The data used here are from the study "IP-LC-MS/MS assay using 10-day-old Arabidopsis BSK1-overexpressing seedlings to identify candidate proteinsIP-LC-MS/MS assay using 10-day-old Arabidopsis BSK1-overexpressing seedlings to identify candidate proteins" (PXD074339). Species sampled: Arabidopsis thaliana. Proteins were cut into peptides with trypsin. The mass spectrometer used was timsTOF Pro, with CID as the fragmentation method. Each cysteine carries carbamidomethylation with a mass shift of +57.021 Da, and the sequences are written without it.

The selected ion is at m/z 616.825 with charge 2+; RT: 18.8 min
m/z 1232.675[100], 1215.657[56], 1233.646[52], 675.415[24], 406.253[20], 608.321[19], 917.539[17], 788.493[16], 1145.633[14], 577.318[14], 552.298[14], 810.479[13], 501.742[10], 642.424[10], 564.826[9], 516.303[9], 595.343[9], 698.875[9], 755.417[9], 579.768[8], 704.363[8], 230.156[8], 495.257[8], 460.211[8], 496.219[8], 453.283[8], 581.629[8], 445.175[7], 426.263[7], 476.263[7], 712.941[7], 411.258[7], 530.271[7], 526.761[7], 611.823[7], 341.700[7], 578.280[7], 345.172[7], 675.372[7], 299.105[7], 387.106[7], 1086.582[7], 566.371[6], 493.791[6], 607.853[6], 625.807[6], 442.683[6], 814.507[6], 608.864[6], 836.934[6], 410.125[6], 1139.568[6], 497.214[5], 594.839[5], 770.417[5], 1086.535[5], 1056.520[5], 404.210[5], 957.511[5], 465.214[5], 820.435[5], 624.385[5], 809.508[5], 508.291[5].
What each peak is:
  675.415 y6
  788.493 y7
  917.539 y8
  516.303 y9++
  1145.633 y10
  445.175 b4
  1086.535 b10
  299.105 b3-NH3
  608.321 precursor-NH3++
Match: SNNELDATKLK (confidence 90%)
Modifications: none
Chemical formula: C51H89N15O20
Monoisotopic mass: 1231.6408 Da
Matched intensity: 17%
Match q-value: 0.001
Precursor neutral mass: 1231.635 Da
Residues the ladder does not order: D6-L10